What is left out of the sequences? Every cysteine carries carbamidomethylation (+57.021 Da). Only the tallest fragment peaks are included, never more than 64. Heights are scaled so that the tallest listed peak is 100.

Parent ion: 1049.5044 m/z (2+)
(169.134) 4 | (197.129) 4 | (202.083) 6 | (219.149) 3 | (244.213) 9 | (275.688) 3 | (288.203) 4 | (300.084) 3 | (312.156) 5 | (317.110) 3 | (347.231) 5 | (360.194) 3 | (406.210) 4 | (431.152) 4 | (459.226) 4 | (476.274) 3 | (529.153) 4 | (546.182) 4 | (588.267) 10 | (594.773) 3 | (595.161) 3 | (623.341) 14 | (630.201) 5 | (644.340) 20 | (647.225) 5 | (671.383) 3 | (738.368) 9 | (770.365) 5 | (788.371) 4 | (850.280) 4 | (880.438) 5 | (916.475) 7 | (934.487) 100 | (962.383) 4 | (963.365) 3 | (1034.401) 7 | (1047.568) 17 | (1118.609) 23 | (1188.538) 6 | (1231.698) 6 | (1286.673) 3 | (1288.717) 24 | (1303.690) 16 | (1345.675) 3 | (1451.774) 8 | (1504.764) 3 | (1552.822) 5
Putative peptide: NSDNDTYGLAIPVDFESLK, confident, 99%
Modifications: none
Formula: C92H140N22O34
Error: +1.9 ppm
Protein: Protein BCP1 (EHI_107330, C4M174)
Location: 85-103
Identified fragments:
* 169.134 = PV-28 internal
* 197.129 = PV internal
* 202.083 = b2
* 300.084 = b3-17
* 312.156 = PVD internal
* 317.110 = b3
* 347.231 = y3
* 431.152 = b4
* 459.226 = PVDF internal
* 476.274 = y4
* 529.153 = b5-17
* 546.182 = b5
* 588.267 = PVDFE internal
* 623.341 = y5
* 630.201 = b6-17
* 647.225 = b6
* 738.368 = y6
* 850.280 = b8-17
* 916.475 = y8-18
* 934.487 = y8
* 962.383 = b9-18
* 963.365 = b9-17
* 1034.401 = b10-17
* 1047.568 = y9
* 1118.609 = y10
* 1231.698 = y11
* 1288.717 = y12
* 1451.774 = y13
* 1552.822 = y14

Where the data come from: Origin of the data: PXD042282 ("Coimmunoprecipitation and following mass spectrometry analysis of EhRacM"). This one is from Entamoeba histolytica HM-1:IMSS. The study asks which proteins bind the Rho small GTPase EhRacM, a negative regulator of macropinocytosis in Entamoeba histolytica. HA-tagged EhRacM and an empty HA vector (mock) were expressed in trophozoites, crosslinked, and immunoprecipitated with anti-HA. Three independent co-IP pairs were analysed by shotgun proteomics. Conditions of this sample: strain: HM-1:IMSS; material: trophozoites; genotype: HA-EhRacM overexpression; treatment: DSP crosslinking; medium: BIS medium; extract: anti-HA co-immunoprecipitation eluate. Proteins were proteolysed with trypsin. Instrument of acquisition: Orbitrap Fusion Lumos.